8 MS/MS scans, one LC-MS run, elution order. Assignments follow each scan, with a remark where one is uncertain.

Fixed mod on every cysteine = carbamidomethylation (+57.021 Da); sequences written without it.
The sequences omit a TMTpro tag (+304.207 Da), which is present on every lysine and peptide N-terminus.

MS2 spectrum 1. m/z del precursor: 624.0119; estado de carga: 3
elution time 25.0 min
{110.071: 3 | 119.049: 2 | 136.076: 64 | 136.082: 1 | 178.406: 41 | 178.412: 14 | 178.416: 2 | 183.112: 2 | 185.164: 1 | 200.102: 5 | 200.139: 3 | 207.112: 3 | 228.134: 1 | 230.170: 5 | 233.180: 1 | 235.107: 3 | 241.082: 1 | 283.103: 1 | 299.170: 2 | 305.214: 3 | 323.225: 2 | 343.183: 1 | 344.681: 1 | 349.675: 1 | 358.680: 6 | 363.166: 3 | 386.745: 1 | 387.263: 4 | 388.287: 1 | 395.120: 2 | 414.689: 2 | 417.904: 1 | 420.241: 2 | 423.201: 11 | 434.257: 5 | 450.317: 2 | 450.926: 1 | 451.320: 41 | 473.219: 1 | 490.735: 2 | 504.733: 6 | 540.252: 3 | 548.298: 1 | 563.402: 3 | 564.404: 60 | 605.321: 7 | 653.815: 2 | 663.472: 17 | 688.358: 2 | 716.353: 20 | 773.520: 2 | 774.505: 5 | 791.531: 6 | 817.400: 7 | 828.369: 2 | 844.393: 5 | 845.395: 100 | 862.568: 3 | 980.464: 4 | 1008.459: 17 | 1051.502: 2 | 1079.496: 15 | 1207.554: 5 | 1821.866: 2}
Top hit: ED[-18.0106]GQEYAQVIK
Reliability: 0.85
Runners-up: none found
Calculated monoisotopic mass: 1869.0129 Da
Error: +0.5 ppm
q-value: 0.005
Residues whose order the peaks leave open: D2-Q4
Fragment assignments:
- y1, 451.32
- y2, 564.40
- y3, 663.47
- y4, 791.53
- y5, 862.57
- b1, 434.26
- b4, 716.35
- b5, 845.40
- b6, 1008.46
- b7, 1079.50
- b8, 1207.55
- y4-H2O, 773.52
- y4-NH3, 774.51
- b5-NH3, 828.37
- a4, 688.36
- a5, 817.40
- a6, 980.46
- a7, 1051.50
- internal AQ, 200.10
- internal QV-CO, 200.14
- internal YA-CO, 207.11
- internal QV, 228.13
- internal YA, 235.11
- internal D[-18.0106]GQ, 283.10
- internal AQV, 299.17
- internal YAQ, 363.17
- immonium Y, 136.08
- whole tag, 305.21

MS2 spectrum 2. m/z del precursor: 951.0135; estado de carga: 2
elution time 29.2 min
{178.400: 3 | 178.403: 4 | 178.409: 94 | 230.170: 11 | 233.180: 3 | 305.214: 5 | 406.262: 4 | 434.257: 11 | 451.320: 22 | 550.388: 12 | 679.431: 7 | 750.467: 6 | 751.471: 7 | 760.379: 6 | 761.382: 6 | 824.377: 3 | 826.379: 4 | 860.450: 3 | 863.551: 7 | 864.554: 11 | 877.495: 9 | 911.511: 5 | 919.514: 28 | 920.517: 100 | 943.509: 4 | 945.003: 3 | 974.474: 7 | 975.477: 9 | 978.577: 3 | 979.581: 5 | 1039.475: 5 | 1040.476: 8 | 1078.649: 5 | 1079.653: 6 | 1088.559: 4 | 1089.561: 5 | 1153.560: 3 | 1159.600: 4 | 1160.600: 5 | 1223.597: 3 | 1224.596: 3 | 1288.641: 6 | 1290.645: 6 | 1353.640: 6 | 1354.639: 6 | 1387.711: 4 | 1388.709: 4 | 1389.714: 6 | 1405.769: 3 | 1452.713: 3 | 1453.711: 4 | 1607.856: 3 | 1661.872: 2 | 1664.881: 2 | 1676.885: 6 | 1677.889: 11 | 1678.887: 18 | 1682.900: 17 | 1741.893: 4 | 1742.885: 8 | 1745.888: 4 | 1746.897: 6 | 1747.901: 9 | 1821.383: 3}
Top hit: EM[+15.9949]QDVDLAEVK
Reliability: 0.90
Runners-up: none found
Calculated monoisotopic mass: 1900.0109 Da
Error: +0.8 ppm
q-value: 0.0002
Residues whose order the peaks leave open: M2-D4
Fragment assignments:
- y1, 451.32
- y2, 550.39
- y3, 679.43
- y4, 750.47
- y5, 863.55
- y6, 978.58
- b1, 434.26
- b4, 824.38
- b4-CH4SO, 760.38
- b6-CH4SO, 974.47
- a1, 406.26
- whole tag, 305.21

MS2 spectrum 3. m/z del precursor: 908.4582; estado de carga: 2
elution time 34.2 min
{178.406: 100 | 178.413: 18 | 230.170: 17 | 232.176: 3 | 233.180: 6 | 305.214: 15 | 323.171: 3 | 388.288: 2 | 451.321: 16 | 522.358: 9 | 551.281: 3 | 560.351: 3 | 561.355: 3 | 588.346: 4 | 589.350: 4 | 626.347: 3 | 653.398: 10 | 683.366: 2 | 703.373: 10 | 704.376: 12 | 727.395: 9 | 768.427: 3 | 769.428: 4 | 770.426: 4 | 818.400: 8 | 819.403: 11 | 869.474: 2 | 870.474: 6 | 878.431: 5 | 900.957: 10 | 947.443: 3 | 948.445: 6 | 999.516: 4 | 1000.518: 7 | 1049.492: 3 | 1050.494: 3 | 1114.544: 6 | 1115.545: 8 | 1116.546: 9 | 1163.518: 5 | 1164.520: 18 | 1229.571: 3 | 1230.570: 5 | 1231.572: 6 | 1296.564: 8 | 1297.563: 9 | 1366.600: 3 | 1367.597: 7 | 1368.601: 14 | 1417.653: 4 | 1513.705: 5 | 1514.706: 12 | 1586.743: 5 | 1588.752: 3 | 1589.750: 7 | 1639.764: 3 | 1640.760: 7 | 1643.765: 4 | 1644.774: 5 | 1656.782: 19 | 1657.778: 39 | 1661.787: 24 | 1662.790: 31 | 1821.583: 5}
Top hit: PWDDETDMAK
Reliability: 0.90
Runners-up: none found
Calculated monoisotopic mass: 1814.9006 Da
Error: +0.7 ppm
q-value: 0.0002
Residues whose order the peaks leave open: P1-W2
Fragment assignments:
- y1, 451.32
- y2, 522.36
- y3, 653.40
- y4, 768.43
- y5, 869.47
- b2, 588.35
- b3, 703.37
- b4, 818.40
- b5, 947.44
- b7, 1163.52
- a2, 560.35
- whole tag, 305.21

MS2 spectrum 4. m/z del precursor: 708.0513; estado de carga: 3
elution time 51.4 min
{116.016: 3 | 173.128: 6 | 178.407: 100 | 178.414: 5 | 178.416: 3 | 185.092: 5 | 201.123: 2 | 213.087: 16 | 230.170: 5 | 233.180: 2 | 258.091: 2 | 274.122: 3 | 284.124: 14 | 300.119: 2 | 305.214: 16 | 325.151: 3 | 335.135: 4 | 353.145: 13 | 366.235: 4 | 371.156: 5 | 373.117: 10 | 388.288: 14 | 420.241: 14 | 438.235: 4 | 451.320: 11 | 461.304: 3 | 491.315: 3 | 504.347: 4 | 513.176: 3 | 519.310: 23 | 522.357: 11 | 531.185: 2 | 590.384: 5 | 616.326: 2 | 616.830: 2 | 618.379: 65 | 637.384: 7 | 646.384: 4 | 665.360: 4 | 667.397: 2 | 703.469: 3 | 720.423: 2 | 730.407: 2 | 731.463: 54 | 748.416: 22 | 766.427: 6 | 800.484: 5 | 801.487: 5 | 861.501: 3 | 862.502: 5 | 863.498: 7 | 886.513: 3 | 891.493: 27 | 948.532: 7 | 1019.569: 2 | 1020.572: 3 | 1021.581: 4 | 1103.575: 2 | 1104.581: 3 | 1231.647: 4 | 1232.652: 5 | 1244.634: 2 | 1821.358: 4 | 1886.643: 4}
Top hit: DVVICPDASLE[-18.0106]DAK
Reliability: 0.80
Runners-up: DVVICPDAS[-18.0106]LEDAK [0.05]
Too few site-determining ions to place the modification firmly.
Fragment assignments for the first candidate:
- y1, 451.32
- y2, 522.36
- y3, 637.38
- y4, 748.42
- y5, 861.50
- y6, 948.53
- y7, 1019.57
- y9, 1231.65
- y9++, 616.33
- b1, 420.24
- b2, 519.31
- b3, 618.38
- b4, 731.46
- b5, 891.49
- b7, 1103.58
- y2-H2O, 504.35
- y4-H2O, 730.41
- a2, 491.32
- a3, 590.38
- a4, 703.47
- a5, 863.50
- internal SL-CO, 173.13
- internal PD-CO, 185.09
- internal SL, 201.12
- internal PD, 213.09
- internal CP, 258.09
- internal IC, 274.12
- internal PDA, 284.12
- internal PDAS, 371.16
- internal CPD, 373.12
- whole tag, 305.21
- y9++ M+1, 616.83
- y9 M+1, 1232.65

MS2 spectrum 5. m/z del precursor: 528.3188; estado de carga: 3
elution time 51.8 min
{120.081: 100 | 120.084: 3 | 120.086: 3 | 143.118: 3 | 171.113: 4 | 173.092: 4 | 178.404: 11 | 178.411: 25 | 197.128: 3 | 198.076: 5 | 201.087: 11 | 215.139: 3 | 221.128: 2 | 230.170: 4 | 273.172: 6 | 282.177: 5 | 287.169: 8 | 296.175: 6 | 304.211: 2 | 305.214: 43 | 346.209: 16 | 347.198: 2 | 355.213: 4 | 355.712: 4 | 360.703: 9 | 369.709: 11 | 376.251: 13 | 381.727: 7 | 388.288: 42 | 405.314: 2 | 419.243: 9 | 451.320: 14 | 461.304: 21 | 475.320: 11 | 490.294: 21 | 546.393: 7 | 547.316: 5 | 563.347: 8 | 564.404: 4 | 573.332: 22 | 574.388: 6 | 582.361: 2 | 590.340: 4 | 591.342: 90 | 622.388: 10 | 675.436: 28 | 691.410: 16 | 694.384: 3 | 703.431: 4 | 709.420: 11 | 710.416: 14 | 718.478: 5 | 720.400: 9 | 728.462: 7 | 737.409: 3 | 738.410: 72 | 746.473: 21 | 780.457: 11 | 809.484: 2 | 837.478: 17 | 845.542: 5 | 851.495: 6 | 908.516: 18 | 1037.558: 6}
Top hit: ANTFVAE[-18.0106]LK
Reliability: 0.80
Runners-up: none found
Fragment assignments:
- y1, 451.32
- y2, 564.40
- y3, 675.44
- y4, 746.47
- y5, 845.54
- b1, 376.25
- b2, 490.29
- b3, 591.34
- b4, 738.41
- b5, 837.48
- b6, 908.52
- y2-H2O, 546.39
- y4-H2O, 728.46
- b3-H2O, 573.33
- b4-H2O, 720.40
- a3, 563.35
- a4, 710.42
- a5, 809.48
- internal VA-CO, 143.12
- internal VA, 171.11
- immonium F, 120.08
- whole tag, 305.21

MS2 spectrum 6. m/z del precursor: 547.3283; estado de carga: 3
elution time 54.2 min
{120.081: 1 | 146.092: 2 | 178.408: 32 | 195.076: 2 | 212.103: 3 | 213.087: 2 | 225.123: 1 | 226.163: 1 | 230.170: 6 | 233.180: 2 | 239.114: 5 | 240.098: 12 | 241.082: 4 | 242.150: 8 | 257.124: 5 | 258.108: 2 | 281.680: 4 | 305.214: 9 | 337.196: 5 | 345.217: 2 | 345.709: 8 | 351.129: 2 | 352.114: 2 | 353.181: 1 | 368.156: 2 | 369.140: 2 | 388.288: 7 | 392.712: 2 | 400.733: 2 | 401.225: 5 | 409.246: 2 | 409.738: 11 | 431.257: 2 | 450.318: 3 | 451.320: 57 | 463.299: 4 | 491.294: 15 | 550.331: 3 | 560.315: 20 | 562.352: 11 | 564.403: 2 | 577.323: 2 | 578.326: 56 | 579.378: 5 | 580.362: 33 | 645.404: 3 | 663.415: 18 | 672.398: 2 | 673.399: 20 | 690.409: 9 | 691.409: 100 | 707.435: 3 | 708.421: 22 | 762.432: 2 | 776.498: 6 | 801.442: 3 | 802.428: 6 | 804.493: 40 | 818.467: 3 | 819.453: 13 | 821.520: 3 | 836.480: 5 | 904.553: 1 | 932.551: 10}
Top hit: WSLLQQQ[+0.9840]K
Reliability: 0.55
Runners-up: WSLLQQ[+0.9840]QK [0.40]
Too few site-determining ions to place the modification firmly.
Fragment assignments for the first candidate:
- y1, 451.32
- y1++, 226.16
- y2, 580.36
- y3, 708.42
- y4, 836.48
- b1, 491.29
- b2, 578.33
- b3, 691.41
- b4, 804.49
- b5, 932.55
- y2-H2O, 562.35
- y3-H2O, 690.41
- y4-H2O, 818.47
- y4-NH3, 819.45
- b2-H2O, 560.32
- b3-H2O, 673.40
- a1, 463.30
- a2, 550.33
- a3, 663.42
- a4, 776.50
- a5, 904.55
- internal LQ, 242.15
- internal QQ, 257.12
- internal QQ[+0.9840], 258.11
- whole tag, 305.21

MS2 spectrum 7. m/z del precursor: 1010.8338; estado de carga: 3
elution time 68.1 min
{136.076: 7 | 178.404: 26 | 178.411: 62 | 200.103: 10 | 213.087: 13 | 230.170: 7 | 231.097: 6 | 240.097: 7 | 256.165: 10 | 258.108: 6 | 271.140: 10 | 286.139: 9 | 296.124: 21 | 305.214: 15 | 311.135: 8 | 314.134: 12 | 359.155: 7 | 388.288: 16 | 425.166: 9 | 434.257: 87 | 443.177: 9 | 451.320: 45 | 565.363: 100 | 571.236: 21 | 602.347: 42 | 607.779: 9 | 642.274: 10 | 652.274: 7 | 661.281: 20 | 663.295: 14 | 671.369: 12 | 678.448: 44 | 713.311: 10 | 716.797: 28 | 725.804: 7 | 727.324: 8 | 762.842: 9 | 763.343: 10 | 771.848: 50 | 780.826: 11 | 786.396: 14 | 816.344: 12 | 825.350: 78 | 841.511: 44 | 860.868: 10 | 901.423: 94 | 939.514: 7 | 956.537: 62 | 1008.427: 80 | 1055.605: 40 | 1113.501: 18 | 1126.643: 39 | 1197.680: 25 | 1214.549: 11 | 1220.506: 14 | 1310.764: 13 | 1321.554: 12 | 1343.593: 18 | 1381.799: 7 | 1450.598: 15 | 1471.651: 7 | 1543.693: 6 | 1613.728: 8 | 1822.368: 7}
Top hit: not identified

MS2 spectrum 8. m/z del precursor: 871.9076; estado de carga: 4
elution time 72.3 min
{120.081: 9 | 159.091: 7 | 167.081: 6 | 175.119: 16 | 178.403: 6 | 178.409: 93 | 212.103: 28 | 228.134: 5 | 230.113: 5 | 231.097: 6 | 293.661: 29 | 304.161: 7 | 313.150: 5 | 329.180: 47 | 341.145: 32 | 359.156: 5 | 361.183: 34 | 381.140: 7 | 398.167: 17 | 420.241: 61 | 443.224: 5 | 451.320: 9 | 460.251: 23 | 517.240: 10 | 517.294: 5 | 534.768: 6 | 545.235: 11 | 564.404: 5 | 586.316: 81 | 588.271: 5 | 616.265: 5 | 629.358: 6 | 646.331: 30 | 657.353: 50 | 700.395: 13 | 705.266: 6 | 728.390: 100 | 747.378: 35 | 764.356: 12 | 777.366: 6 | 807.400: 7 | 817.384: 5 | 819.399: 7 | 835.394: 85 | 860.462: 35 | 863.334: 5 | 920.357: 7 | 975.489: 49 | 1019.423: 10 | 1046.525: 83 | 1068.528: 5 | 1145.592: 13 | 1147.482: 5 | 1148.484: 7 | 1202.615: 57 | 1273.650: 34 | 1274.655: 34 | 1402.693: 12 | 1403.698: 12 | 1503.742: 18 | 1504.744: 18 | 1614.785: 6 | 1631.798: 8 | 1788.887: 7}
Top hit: DP[+15.9949]CAAPNEGFCSAGVQTEAGVADLTWVGER
Reliability: 0.65
Runners-up: none found
Fragment assignments:
- y1, 175.12
- y2, 304.16
- y3, 361.18
- y4, 460.25
- y5, 646.33
- y6, 747.38
- y7, 860.46
- y8, 975.49
- y9, 1046.53
- y10, 1145.59
- y11, 1202.62
- y12, 1273.65
- y13, 1402.69
- y14, 1503.74
- y15, 1631.80
- b1, 420.24
- b4, 764.36
- b5, 835.39
- y4-NH3, 443.22
- y15-NH3, 1614.79
- y15-H2O++, 807.40
- b5-H2O, 817.38
- internal PN, 212.10
- internal VQ, 228.13
- internal QT, 230.11
- internal TE, 231.10
- internal VQT, 329.18
- internal PNE, 341.15
- internal QTE, 359.16
- internal PNEG, 398.17
- internal PNEGF, 545.24
- internal PNEGFC, 705.27
- immonium F, 120.08
- immonium W, 159.09
- y12 M+1, 1274.66
- y13 M+1, 1403.70
- y14 M+1, 1504.74

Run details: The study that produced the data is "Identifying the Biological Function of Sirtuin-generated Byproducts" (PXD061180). Sampled organism(s): Homo sapiens. Protein cleavage by trypsin. Data were collected with HCD fragmentation on Orbitrap Fusion Lumos.